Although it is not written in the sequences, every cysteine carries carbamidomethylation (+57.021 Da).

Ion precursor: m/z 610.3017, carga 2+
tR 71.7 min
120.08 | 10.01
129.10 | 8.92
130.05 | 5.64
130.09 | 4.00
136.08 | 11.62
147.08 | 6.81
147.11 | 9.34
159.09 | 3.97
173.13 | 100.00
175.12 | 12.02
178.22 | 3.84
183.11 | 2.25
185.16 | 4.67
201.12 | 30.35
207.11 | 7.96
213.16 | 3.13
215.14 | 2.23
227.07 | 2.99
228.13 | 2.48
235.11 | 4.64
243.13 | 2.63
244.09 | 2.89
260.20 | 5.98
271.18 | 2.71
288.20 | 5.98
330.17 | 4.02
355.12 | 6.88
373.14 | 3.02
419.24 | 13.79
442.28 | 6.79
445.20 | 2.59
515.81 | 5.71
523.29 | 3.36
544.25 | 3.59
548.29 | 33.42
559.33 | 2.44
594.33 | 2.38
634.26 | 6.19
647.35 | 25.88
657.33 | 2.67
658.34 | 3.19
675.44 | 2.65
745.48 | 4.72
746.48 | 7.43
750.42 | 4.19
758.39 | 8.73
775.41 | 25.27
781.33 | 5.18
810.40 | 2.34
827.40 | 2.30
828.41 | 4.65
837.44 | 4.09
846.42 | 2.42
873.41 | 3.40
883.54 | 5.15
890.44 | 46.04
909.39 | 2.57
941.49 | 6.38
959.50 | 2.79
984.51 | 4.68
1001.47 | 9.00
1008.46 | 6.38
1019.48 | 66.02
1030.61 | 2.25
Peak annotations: y1 +R = 175.12, y2 +L = 288.20, y3 +M = 419.24, y4 +E = 548.29, y5 +V = 647.35, y6 +Q = 775.41, y7 +D = 890.44, y8 +E = 1019.48, b2 +SL = 201.12, b3 +E = 330.17, y2-NH3 = 271.18, y6-NH3 = 758.39, y7-NH3 = 873.41, y8-H2O = 1001.47, b2-H2O = 183.11, a2 = 173.13, internal-LE-CO = 215.14, internal-QV = 228.13, internal-LE = 243.13, internal-DQ = 244.09, internal-EDQ-H2O = 355.12, internal-EDQ = 373.14
Putative peptide: SLEDQVEMLR, probability 0.99
Mods: none | Monoisotopic mass: 1218.5914 Da | Precursor mass error: -2.1 ppm | Explained intensity: 67% | Backbone bonds with an ion: 8 of 9 | From protein: Glucosidase 2 subunit beta (PRKCSH, P14314) | Organism: Homo sapiens | Precursor neutral mass: 1218.589 Da

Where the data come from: Taxonomy: Homo sapiens. Recorded for this sample: material: retinal pigment epithelium, organelle-enriched fraction; clinical group: early AMD (Minnesota Grading System stage 2). The digestion used trypsin. Instrument: Orbitrap Fusion Lumos.